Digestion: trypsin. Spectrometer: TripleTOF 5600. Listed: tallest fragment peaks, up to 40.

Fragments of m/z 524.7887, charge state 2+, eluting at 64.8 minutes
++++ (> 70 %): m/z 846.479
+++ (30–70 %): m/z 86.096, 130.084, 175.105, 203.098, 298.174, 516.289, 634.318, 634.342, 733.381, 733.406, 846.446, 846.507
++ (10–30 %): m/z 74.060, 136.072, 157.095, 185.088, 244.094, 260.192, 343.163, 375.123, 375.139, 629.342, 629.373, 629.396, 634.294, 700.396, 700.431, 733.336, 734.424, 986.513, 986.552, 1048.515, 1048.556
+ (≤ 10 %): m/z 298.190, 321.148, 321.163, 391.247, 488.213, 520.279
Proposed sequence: TTLVNEMLK
ID confidence: near certain
Calculated mass: 1047.5634 Da; Intensity explained: 56%; Backbone bonds with an ion: 6 of 8; Measured neutral mass: 1047.563 Da
Annotated peaks: 260.192 y2 | 391.247 y3 | 520.279 y4 | 634.318 y5 | 733.381 y6 | 846.479 y7 | 203.098 b2 | 130.084 y1-NH3 | 185.088 b2-H2O | 298.174 b3-H2O | 74.060 a1 | 175.105 a2 | 516.289 p-NH3++ | 1048.556 p | 244.094 NE internal | 343.163 VNE internal | 488.213 NEML internal | 86.096 immonium L/I